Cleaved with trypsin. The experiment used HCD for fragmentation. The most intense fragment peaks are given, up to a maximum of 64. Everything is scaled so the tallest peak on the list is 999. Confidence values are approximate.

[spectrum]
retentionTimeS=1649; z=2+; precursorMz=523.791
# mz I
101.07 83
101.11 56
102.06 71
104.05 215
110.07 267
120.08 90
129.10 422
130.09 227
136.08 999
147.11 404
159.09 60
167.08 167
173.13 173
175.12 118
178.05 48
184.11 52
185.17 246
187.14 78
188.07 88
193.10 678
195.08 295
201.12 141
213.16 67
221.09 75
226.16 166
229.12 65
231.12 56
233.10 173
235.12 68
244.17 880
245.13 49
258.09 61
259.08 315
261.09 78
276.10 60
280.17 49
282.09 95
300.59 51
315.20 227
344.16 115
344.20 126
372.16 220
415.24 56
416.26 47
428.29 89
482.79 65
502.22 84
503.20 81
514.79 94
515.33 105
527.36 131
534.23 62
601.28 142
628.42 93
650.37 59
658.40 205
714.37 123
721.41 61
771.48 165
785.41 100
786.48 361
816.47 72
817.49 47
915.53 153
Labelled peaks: y1 +K 147.11, y2 +P 244.17, y3 +A 315.20, y4 +L 428.29, y5 +V 527.36, y6 +M 658.40, y7 +I 771.48, b2 +QM[+15.9949] 276.10, y1-H2O 129.10, y1-NH3 130.09, y2-H2O 226.16, b2-H2O 258.09, b2-NH3 259.08, b3-NH3 372.16, b4-H2O 502.22, b4-NH3 503.20, b5-H2O 601.28, b6-H2O 714.37, b7-H2O 785.41, a1 101.07, parent-H2O^2 514.79, int. IMV 344.20, int. MVLA 415.24, immonium K 101.11, immonium M 104.05
Interpretation: QM[+15.9949]IMVLAPK, almost certain, 99%
Mods: oxidation on M2; Elemental formula: C46H83N11O12S2; Monoisotopic mass: 1045.5664 Da; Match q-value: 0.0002; Stretches of unproven order: Q1-M2